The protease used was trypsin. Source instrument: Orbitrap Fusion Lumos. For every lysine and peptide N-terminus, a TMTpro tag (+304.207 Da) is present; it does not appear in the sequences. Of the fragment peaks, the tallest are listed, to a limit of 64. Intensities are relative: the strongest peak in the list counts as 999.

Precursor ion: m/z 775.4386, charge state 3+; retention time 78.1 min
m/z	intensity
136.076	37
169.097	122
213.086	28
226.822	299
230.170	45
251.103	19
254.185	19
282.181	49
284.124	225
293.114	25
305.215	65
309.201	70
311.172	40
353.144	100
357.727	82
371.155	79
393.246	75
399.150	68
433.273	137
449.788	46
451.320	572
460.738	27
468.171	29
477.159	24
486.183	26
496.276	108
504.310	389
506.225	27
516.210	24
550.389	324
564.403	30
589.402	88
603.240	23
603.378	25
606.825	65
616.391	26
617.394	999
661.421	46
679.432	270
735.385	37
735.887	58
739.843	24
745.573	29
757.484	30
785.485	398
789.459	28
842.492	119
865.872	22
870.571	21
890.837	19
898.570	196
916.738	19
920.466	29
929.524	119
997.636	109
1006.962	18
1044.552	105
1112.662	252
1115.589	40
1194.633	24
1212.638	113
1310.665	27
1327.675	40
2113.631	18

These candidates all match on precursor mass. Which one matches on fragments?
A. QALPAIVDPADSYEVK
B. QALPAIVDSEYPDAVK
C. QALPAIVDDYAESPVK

A fits best. Matching the b and y ions to the spectrum gives 17 for A, 12 for B and 12 for C.

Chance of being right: 0.99
Identified fragments: y1+ 451.320 | y2+ 550.389 | y3+ 679.432 | y4+ 842.492 | y5+ 929.524 | y6+ 1044.552 | y7+ 1115.589 | y8+ 1212.638 | y8++ 606.825 | y9+ 1327.675 | b1+ 433.273 | b2+ 504.310 | b3+ 617.394 | b5+ 785.485 | b6+ 898.570 | b7+ 997.636 | b8+ 1112.662 | y3-H2O+ 661.421 | y8-H2O+ 1194.633 | a3+ 589.402 | a5+ 757.484 | a6+ 870.571 | int. PA 169.097 | int. DP 213.086 | int. SY 251.103 | int. ALP 282.181 | int. DPA 284.124 | int. YE 293.114 | int. PADS 371.155 | int. DPAD 399.150 | int. PAIVD 496.276 | immonium Y 136.076 | whole tag 305.215